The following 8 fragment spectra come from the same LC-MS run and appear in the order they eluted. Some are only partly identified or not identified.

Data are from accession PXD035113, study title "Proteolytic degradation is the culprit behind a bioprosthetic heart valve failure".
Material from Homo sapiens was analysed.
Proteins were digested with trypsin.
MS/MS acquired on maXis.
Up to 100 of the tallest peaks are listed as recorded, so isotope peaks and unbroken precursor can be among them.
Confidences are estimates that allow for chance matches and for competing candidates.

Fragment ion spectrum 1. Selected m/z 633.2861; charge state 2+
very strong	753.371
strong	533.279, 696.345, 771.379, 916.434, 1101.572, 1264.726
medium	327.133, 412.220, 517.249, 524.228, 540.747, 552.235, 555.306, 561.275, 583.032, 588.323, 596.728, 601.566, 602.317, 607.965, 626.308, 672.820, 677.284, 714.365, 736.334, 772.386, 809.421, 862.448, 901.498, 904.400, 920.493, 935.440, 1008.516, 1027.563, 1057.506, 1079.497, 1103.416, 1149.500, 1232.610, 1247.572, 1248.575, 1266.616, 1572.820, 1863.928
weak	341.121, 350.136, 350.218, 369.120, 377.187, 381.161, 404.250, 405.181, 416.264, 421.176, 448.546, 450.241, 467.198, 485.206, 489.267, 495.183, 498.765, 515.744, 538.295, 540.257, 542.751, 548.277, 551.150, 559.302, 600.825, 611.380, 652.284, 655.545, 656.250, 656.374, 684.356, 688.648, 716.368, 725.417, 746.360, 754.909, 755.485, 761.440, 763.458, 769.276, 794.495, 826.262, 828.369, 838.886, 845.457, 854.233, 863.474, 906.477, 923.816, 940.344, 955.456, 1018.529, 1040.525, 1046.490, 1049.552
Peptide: none found

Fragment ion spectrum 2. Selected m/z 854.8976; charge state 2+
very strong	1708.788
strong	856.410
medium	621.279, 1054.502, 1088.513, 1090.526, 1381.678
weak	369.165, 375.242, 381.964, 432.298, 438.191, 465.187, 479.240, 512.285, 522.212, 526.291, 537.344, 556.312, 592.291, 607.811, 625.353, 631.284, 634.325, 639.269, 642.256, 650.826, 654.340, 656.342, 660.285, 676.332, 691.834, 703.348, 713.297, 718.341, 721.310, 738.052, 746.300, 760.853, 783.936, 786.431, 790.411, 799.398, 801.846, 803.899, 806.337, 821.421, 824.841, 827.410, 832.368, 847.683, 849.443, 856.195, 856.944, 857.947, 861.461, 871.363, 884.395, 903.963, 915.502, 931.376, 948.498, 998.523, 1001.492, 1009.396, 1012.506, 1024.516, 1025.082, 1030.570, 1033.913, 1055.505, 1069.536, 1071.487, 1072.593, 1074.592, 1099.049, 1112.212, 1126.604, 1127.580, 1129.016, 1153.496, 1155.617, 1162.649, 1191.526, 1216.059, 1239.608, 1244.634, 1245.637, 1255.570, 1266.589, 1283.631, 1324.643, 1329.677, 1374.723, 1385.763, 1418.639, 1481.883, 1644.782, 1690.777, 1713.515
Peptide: (+26.02)-DWHGVPGQVDAAM(+15.99)AGR 35%
Fragment annotation: [(465.187, "b3"), (522.212, "b4"), (592.291, "y6"), (621.279, "b5"), (718.341, "b6"), (1024.516, "y11-64"), (1071.487, "y11-17"), (1088.513, "y11"), (1244.634, "y13"), (1245.637, "y13 13C"), (1381.678, "y14"), (1708.788, "p")]

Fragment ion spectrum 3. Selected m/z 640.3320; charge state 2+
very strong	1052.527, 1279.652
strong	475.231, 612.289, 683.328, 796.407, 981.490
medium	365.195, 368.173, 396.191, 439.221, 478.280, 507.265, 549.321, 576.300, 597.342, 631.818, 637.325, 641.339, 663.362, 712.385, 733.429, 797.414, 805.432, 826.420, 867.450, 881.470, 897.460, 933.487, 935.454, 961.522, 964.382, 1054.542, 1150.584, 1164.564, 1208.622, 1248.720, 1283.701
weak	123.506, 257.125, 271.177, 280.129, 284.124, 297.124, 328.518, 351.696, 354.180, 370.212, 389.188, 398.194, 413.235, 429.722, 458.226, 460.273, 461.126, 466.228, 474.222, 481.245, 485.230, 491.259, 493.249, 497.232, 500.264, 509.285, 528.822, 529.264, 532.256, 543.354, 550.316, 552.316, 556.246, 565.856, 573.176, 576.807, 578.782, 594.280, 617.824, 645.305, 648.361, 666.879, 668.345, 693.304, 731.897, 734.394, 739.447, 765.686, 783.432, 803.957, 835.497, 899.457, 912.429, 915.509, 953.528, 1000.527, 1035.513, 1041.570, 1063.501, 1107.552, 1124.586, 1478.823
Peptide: AGVANALAHRYH 90%
Fragment annotation: [(396.191, "b5-17"), (466.228, "b6-18"), (475.231, "y3"), (478.280, "int LAHR"), (576.300, "y10(2+)"), (576.807, "y10(2+) 13C"), (594.280, "y4-18"), (612.289, "y4"), (631.818, "p-17(2+)"), (683.328, "y5"), (796.407, "y6"), (797.414, "y6 13C"), (805.432, "b9"), (867.450, "y7"), (961.522, "b10"), (981.490, "y8"), (1035.513, "y9-17"), (1052.527, "y9"), (1107.552, "b11-17"), (1124.586, "b11"), (1208.622, "y11"), (1279.652, "p")]

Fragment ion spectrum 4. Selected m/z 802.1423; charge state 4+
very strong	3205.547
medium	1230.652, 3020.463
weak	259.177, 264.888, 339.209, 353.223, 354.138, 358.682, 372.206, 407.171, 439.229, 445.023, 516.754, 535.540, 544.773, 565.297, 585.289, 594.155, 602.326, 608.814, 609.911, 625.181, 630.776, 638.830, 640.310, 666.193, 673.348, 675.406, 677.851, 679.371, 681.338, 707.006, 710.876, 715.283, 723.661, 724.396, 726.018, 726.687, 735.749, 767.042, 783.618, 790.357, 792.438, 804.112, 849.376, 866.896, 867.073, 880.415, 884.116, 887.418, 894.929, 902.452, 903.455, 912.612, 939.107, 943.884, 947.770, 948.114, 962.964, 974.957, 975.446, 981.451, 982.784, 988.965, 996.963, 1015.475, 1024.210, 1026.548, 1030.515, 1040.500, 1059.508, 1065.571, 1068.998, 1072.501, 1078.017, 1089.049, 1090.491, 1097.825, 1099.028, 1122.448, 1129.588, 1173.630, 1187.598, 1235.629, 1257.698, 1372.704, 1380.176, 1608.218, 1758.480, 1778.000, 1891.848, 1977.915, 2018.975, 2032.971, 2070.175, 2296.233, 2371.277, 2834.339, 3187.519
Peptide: GKWERPFEVKDTEEED(+57.02)FHVDQVTTVK 10%; or GKWERPFEVKDTE(+57.02)EEDFHVDQVTTVK 10%; or GKWERPFEVKDTEE(+57.02)EDFHVDQVTTVK 10%; or GKWERPFEVKDTEEE(+57.02)DFHVDQVTTVK 10%
Fragment annotation, assuming the first: [(372.206, "b3"), (565.297, "b9(2+)"), (640.310, "b5-17"), (673.348, "y11(2+)"), (675.406, "y6"), (677.851, "b11-18(2+)"), (726.018, "y18(3+)"), (866.896, "y14(2+)"), (902.452, "y22(3+)"), (974.957, "y16(2+)"), (1026.548, "y9"), (1030.515, "b8"), (1090.491, "b17(2+)"), (1129.588, "b9"), (1173.630, "y10"), (1257.698, "b10"), (1372.704, "b11"), (2032.971, "b16"), (2834.339, "y23"), (3020.463, "y24"), (3205.547, "p")]

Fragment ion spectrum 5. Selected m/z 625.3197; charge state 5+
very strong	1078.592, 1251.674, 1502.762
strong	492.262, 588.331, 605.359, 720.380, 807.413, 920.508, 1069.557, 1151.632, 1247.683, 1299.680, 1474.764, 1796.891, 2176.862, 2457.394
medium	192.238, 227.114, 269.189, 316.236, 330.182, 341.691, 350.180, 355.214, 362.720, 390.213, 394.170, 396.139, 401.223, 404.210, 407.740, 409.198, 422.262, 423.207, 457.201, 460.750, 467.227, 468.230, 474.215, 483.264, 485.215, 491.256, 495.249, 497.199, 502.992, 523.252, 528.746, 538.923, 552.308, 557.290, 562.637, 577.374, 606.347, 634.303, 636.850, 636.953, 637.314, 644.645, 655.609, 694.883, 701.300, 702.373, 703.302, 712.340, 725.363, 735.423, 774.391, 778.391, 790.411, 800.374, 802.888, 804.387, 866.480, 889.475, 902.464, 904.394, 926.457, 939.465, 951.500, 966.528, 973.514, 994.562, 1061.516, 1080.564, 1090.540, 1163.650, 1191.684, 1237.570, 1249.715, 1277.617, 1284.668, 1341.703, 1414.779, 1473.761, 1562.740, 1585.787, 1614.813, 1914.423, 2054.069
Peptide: KVADALT(-18.01)NAVAHVDDM(+15.99)PNALSALSDLHAHK 15%; or KVAD(-18.01)ALTNAVAHVDDM(+15.99)PNALSALSDLHAHK 5%; or KVADALTNAVAHVD(-18.01)DM(+15.99)PNALSALSDLHAHK 5%; or KVADALTNAVAHVDD(-18.01)M(+15.99)PNALSALSDLHAHK 5%
Fragment annotation, assuming the first: [(355.214, "y3"), (404.210, "y7(2+)"), (460.750, "y8(2+)"), (492.262, "y4"), (588.331, "y5-17"), (605.359, "y5"), (636.850, "b13(2+)"), (644.645, "b19(3+)"), (702.373, "y6-18"), (720.380, "y6"), (807.413, "y7"), (866.480, "b9"), (920.508, "y8"), (973.514, "y9-18"), (1473.761, "y14"), (1474.764, "a15"), (1502.762, "b15"), (1796.891, "b18-64")]

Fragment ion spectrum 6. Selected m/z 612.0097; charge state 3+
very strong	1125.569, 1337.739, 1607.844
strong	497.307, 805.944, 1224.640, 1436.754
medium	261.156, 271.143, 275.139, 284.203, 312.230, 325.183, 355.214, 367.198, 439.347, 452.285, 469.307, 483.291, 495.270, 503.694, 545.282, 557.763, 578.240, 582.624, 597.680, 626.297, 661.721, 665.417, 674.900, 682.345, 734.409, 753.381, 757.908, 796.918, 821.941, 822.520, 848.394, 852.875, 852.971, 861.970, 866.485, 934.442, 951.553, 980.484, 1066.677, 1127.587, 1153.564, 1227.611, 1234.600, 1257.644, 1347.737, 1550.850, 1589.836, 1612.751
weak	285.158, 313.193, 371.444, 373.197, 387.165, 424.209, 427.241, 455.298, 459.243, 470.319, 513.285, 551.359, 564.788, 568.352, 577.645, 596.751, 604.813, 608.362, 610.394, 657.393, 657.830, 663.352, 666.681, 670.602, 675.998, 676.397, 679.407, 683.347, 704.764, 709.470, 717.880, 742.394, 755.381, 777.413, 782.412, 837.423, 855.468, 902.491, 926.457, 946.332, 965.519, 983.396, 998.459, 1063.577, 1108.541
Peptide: LLGNVLVC(+57.02)VLAHH(+57.02)FGK 40%; or LLGNVLVC(+57.02)VLAHHFGK(+57.02) 25%
Fragment annotation, assuming the first: [(271.143, "int GNV"), (284.203, "b3"), (285.158, "int LGN"), (312.230, "int VLV"), (497.307, "b5"), (545.282, "y4"), (610.394, "b6"), (682.345, "y5"), (683.347, "y5 13C"), (709.470, "b7"), (753.381, "y6"), (951.553, "b9-17"), (965.519, "y8"), (1108.541, "y9-17"), (1125.569, "y9"), (1224.640, "y10"), (1337.739, "y11"), (1550.850, "y13"), (1607.844, "y14")]

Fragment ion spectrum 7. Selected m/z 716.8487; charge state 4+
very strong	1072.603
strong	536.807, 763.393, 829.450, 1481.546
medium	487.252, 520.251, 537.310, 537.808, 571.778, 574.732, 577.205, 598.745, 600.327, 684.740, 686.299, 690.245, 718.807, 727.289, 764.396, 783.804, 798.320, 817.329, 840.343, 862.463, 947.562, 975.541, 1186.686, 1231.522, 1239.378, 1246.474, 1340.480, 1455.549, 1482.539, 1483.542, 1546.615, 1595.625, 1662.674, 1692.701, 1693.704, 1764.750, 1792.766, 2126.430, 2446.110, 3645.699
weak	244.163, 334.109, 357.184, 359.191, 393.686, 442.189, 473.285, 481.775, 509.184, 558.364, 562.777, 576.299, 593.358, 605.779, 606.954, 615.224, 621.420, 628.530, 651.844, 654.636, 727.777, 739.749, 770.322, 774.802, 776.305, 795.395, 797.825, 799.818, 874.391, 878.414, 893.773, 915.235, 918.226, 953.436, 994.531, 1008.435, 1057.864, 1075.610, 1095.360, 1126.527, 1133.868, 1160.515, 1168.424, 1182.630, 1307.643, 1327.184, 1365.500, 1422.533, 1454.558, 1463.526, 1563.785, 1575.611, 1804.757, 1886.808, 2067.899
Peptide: VVSM(+15.99)DENFHPLNELIPLVYIQDPK and a calcium ion in place of two protons (+37.947 Da), position not fixed by the fragments 30%; or VVSMDENFHP(+15.99)LNELIPLVYIQDPK with a calcium ion in place of two protons (+37.947 Da); the site is not settled 5%
Fragment annotation, assuming the first: [(244.163, "y2"), (359.191, "y3"), (487.252, "y4"), (536.807, "y9(2+)"), (537.310, "y9(2+) 13C"), (593.358, "y10(2+)"), (600.327, "y5"), (763.393, "y6"), (764.396, "y6 13C"), (774.802, "b13-18(2+)"), (783.804, "b13(2+)"), (840.343, "b14(2+)"), (862.463, "y7"), (975.541, "y8"), (1072.603, "y9"), (1095.360, "b9-18"), (1662.674, "b14-17"), (1792.766, "b15")]

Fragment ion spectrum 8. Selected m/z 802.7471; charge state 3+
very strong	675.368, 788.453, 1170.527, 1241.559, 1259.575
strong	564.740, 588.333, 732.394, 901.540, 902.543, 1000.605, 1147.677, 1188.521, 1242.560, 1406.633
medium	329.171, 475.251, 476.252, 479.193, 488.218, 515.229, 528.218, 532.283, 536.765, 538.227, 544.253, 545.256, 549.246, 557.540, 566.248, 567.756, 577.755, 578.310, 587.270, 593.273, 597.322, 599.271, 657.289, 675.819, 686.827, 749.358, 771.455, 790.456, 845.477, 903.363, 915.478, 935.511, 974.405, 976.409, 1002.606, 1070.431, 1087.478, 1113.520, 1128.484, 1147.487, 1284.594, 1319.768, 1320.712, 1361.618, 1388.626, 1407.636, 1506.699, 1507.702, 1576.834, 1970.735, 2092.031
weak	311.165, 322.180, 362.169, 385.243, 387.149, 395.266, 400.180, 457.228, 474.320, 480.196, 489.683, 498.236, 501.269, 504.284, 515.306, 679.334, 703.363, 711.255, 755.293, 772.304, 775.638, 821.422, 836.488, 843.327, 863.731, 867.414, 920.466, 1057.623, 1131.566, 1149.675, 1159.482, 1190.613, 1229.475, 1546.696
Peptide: (+57.02)-NNNEKDMALTAFVLISLQEAK 50%; or NNNEK(+57.02)DMALTAFVLISLQEAK 15%; or NNNE(+57.02)KDMALTAFVLISLQEAK 5%
Fragment annotation, assuming the first: [(475.251, "y4"), (476.252, "y4 13C"), (479.193, "b8-17(2+)"), (544.253, "b9(2+)"), (588.333, "y5"), (657.289, "b5"), (675.368, "y6"), (755.293, "b6-17"), (788.453, "y7"), (901.540, "y8"), (902.543, "y8 13C"), (903.363, "b7"), (974.405, "b8"), (1000.605, "y9"), (1087.478, "b9"), (1147.677, "y10"), (1170.527, "b10-18"), (1188.521, "b10"), (1241.559, "b11-18"), (1242.560, "b11-18 13C"), (1259.575, "b11"), (1319.768, "y12"), (1388.626, "b12-18"), (1406.633, "b12"), (1407.636, "b12 13C")]